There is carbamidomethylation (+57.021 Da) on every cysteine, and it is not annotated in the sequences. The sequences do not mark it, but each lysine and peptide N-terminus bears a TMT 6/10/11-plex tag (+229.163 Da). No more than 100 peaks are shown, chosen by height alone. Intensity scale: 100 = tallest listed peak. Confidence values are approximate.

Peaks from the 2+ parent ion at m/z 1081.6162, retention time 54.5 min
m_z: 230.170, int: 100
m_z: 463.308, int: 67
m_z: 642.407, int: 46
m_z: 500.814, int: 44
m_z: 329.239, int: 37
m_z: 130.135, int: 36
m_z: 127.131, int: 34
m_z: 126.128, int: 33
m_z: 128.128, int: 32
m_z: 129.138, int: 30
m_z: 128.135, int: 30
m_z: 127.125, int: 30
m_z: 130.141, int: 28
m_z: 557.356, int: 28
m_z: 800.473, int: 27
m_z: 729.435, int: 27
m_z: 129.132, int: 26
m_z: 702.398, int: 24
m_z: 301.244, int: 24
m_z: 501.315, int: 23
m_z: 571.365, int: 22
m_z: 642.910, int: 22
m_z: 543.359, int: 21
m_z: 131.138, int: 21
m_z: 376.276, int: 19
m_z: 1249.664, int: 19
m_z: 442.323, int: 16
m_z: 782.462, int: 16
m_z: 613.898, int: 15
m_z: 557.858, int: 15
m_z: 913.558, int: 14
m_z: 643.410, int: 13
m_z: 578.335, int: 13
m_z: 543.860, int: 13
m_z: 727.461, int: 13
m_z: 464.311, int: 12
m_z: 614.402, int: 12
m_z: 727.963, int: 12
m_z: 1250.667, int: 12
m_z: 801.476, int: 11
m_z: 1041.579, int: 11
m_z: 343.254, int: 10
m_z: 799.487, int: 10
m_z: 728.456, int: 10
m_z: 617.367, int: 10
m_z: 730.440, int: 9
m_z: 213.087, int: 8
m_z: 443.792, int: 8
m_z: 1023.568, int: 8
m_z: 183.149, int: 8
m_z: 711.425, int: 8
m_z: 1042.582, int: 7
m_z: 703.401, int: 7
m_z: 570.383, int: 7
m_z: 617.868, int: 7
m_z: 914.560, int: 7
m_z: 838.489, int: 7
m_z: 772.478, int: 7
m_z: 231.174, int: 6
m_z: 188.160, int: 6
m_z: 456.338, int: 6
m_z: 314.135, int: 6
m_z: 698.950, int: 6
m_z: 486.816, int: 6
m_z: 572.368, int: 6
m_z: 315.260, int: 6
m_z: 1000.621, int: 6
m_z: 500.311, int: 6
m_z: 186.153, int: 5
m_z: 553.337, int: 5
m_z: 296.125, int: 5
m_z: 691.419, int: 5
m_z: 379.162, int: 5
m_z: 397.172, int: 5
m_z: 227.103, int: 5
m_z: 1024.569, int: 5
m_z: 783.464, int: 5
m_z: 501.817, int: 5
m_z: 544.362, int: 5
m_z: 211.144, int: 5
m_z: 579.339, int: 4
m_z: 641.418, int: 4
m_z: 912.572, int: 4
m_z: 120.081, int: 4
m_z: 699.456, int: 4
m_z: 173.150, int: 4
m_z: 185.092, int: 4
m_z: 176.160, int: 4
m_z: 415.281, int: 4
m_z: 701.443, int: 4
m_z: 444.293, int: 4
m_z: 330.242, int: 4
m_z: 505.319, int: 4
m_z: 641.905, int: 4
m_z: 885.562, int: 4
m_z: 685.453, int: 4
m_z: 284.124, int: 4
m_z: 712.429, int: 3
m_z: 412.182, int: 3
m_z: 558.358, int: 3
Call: ILN[+0.9840]ASAIPEGQFIDSK - firm
Mods: deamidation on N3 | Molecular formula: C92[13C]8H162N20[15N]2O30 | Calculated monoisotopic mass: 2161.2036 Da | Mass error: +6.6 ppm | Organism: Mus musculus
What each peak is:
376.276  y1 +K
463.308  y2 +S
578.335  y3 +D
691.419  y4 +I
838.489  y5 +F
1023.568  y7 +GQ
1249.664  y9 +PE
343.254  b1 +I
456.338  b2 +L
571.365  b3 +N[+0.9840]
642.407  b4 +A
729.435  b5 +S
800.473  b6 +A
913.558  b7 +I
711.425  b5-H2O
782.462  b6-H2O
315.260  a1
701.443  a5
772.478  a6
885.562  a7
284.124  int PEG
412.182  int PEGQ
120.081  immonium F
230.170  intact tag
126.128  reporter
127.125  reporter
127.131  reporter
128.128  reporter
128.135  reporter
129.132  reporter
129.138  reporter
130.135  reporter
130.141  reporter
131.138  reporter
231.174  intact tag M+1
464.311  y2 M+1
572.368  b3 M+1
579.339  y3 M+1
643.410  b4 M+1
712.429  b5-H2O M+1
730.440  b5 M+1
783.464  b6-H2O M+1
801.476  b6 M+1
914.560  b7 M+1
1024.569  y7 M+1
1250.667  y9 M+1

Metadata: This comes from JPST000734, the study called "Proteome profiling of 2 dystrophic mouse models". Sample source (organism): Mus musculus. Experimental condition: strain: C57BL/6 background; material: tibialis anterior muscle; health: mixed: healthy and Duchenne muscular dystrophy models; time: 80 weeks of age; multiplexed genotypes: wild type, mdx, mdx52 (3 mice each); fraction: IEF fraction 44. Digestion was done with trypsin. For these measurements the instrument was Q Exactive and fragmentation was done by HCD.